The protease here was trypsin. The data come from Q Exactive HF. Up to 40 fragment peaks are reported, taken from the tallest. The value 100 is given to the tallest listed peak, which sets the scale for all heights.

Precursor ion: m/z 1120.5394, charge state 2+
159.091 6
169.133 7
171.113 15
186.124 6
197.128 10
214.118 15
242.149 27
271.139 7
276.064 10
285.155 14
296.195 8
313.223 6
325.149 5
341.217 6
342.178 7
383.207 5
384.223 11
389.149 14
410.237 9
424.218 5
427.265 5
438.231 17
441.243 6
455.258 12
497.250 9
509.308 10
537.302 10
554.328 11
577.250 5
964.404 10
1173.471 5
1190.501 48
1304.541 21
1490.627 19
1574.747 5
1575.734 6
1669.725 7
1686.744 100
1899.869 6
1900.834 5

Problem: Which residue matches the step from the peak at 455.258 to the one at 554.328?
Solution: Observed 99.070, residue mass 99.068, matched to valine (V).

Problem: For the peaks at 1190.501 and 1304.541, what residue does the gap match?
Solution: The residue matching the gap of 114.040 is asparagine (N), residue mass 114.043.

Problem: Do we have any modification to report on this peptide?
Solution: Yes, this peptide has carbamidomethylation on C14 and carbamidomethylation on C17.

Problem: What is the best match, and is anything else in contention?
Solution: GIAVNVPVWNPENC(cam)IQC(cam)NR (0.99)

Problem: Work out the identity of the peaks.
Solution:
577.250	y4
964.404	y7
1190.501	y9
1304.541	y10
1490.627	y11
1686.744	y13
1899.869	y15
171.113	b2
242.149	b3
341.217	b4
455.258	b5
554.328	b6
1173.471	y9-NH3
1669.725	y13-NH3
438.231	b5-NH3
537.302	b6-NH3
313.223	a4
427.265	a5
169.133	internal-VP-CO
186.124	internal-VN-CO
197.128	internal-VP
214.118	internal-VN
285.155	internal-AVN
296.195	internal-VPV
383.207	internal-PVW
384.223	internal-AVNV
410.237	internal-VNVP
497.250	internal-PVWN
159.091	immonium W

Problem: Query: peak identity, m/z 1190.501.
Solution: The peak at m/z 1190.501 belongs to y9, i.e. the last 9 residues (PENCIQCNR), charge 1+.